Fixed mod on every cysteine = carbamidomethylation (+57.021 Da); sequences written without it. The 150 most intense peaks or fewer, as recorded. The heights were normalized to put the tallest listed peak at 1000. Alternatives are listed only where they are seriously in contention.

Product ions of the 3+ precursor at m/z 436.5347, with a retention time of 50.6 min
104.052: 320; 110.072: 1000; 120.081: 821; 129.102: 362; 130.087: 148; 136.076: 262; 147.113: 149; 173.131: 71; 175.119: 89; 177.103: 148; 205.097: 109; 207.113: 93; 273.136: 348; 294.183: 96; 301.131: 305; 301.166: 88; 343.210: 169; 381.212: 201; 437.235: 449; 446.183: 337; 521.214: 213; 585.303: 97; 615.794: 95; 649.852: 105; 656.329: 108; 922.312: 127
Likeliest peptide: HYYGMAGFSFK, 0.99
Mods: none; Elemental formula: C63H82N14O15S; Calculated mass: 1306.5805 Da; Precursor mass error: +1.4 ppm; Share of listed intensity explained: 80%; Backbone bonds with an ion: 7 of 10; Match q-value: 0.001; Protein match: TonB-dependent receptor (HMPREF9195_01550, A0AA87NL83); Position in protein: 161-171; Observed mass: 1306.582 Da; Residues whose order the peaks leave open: H1-Y2, Y3-G4, G7-F8
Assigned peaks: 147.113 is y1; 294.183 is y2; 381.212 is y3; 585.303 is y5; 656.329 is y6; 301.131 is b2; 521.214 is b4; 129.102 is y1-18; 130.087 is y1-17; 446.183 is b3-18; 273.136 is a2; 177.103 is internal-GF-28; 205.097 is internal-GF; 104.052 is immonium M; 110.072 is immonium H; 120.081 is immonium F; 136.076 is immonium Y

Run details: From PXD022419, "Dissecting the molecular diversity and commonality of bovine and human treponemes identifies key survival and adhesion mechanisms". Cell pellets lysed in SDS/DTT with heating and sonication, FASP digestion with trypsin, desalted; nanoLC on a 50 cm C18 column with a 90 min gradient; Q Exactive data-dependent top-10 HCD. Conditions of this sample: material: cell pellet. The sample was digested using trypsin. Instrument for these spectra: Q Exactive.